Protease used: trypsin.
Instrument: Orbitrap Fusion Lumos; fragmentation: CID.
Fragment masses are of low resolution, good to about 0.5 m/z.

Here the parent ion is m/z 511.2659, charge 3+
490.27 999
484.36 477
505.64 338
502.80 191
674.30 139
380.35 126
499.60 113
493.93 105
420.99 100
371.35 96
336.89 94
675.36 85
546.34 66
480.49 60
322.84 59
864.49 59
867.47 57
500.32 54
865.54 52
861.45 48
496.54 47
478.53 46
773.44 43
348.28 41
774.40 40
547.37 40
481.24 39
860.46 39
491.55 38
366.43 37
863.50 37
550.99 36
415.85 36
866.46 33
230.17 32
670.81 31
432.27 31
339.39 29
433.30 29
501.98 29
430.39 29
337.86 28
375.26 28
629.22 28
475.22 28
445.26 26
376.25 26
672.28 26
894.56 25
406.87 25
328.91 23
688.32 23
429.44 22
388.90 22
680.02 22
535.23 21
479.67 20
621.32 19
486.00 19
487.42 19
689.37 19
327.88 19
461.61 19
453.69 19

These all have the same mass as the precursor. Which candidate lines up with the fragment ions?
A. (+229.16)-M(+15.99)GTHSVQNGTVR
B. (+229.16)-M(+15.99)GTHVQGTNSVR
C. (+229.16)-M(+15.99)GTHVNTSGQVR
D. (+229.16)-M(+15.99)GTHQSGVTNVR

(+229.16)-M(+15.99)GTHSVQNGTVR, choice A. For the b and y ions, the match counts are 16 for A, 8 for B, 9 for C and 8 for D.

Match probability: 0.98
Peak labels: 336.89 -> b4 2+, 371.35 -> b5-H2O 2+, 375.26 -> y3, 380.35 -> b5 2+, 420.99 -> b6-H2O 2+, 432.27 -> y4, 490.27 -> y9-H2O 2+, 493.93 -> b7 2+, 499.60 -> y9 2+, 505.64 -> precursor-H2O 3+, 535.23 -> b3, 546.34 -> y5, 672.28 -> b4, 674.30 -> y6, 773.44 -> y7, 860.46 -> y8